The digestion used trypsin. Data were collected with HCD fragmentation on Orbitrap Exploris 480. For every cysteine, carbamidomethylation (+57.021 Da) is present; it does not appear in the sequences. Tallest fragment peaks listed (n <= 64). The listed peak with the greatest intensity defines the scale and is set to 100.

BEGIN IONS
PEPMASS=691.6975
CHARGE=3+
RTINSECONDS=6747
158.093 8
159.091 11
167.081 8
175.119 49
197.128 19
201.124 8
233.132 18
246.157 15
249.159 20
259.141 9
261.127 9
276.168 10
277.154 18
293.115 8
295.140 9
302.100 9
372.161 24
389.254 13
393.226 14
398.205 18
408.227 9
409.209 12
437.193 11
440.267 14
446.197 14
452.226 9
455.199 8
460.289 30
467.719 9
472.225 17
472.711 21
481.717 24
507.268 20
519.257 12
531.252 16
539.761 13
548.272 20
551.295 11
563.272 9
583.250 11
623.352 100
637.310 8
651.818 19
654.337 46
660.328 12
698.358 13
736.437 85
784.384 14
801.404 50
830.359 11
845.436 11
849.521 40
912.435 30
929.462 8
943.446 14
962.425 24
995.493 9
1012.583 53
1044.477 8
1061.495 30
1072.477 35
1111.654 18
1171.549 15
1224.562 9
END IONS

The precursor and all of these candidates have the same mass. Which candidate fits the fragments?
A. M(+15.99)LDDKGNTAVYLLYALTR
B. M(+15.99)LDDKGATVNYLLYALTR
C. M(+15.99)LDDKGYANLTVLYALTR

M(+15.99)LDDKGNTAVYLLYALTR, labeled A. b and y ions matched: 16 for A, 12 for B and 7 for C.

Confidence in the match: high
What each peak is: 158.093 -> y(1)-NH3, 175.119 -> y(1), 197.128 -> b(2)-CH4SO, 233.132 -> a(2), 249.159 -> int YL-CO, 259.141 -> y(2)-NH3, 261.127 -> b(2), 276.168 -> y(2), 277.154 -> int YL, 389.254 -> y(3), 437.193 -> b(8)-H2O²⁺, 446.197 -> b(8)²⁺, 460.289 -> y(4), 472.711 -> b(9)-H2O²⁺, 481.717 -> b(9)²⁺, 531.252 -> b(10)²⁺, 623.352 -> y(5), 736.437 -> y(6), 849.521 -> y(7), 962.425 -> b(9), 1012.583 -> y(8), 1044.477 -> b(10)-NH3, 1061.495 -> b(10), 1111.654 -> y(9), 1224.562 -> b(11)